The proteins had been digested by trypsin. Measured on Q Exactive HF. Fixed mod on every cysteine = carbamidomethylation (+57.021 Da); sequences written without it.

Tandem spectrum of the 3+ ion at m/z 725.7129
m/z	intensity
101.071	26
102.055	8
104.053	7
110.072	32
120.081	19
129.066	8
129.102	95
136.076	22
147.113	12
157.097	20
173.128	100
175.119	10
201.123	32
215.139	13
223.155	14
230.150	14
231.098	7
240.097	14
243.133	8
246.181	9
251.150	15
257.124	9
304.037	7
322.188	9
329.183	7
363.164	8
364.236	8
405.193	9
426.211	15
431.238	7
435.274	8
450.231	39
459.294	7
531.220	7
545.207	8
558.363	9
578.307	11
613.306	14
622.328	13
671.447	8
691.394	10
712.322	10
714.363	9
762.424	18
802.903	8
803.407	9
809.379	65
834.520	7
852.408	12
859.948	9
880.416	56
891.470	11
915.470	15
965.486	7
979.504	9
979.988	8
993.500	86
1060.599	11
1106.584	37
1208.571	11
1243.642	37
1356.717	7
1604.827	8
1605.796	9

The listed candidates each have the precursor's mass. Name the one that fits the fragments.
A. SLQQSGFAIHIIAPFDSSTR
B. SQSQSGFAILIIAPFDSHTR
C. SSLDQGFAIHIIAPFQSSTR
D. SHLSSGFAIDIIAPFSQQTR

A (SLQQSGFAIHIIAPFDSSTR). Matched b and y ions by option: 14 for A, 1 for B, 2 for C and 1 for D.

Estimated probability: 99%
Fragment ions: imm Q (101.071), imm H (110.072), imm F (120.081), a2 (173.128), y1 (175.119), b2 (201.123), int IH-CO (223.155), int IH (251.150), int QQ (257.124), int AIH (322.188), b3 (329.183), int SGFA (363.164), int IHI (364.236), y7++ (405.193), int AIHI (435.274), y4 (450.231), y11++ (622.328), y6 (712.322), y7 (809.379), y16++ (859.948), y8 (880.416), y9 (993.500), y10 (1106.584), y11 (1243.642), y12 (1356.717)